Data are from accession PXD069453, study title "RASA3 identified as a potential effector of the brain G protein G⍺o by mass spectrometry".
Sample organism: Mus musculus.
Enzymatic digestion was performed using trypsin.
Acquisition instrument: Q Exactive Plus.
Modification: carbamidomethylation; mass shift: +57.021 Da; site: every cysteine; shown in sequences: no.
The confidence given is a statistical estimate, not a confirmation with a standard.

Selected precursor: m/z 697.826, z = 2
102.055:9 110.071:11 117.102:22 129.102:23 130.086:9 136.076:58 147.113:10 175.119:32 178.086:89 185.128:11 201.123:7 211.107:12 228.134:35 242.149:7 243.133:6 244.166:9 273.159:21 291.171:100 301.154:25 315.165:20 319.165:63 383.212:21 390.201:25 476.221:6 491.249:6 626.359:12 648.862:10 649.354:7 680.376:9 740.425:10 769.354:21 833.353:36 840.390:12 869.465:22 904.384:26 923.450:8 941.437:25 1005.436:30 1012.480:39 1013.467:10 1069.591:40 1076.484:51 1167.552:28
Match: [+42.0106]-YLATASTM[+15.9949]DHAR
Probability correct: 0.80
Measured neutral mass: 1393.637 Da
Fragment matches: 291.17: a2 | 178.09: a1 | 319.17: b2 | 136.08: immonium Y | 1076.48: y10 | 1012.48: y10-CH4SO | 833.35: y7 | 175.12: y1 | 1005.44: y9 | 904.38: y8 | 301.15: b2-H2O | 390.20: b3 | 941.44: y9-CH4SO | 383.21: y3 | 769.35: y7-CH4SO | 840.39: y8-CH4SO | 185.13: internal LA | 110.07: immonium H | 491.25: b4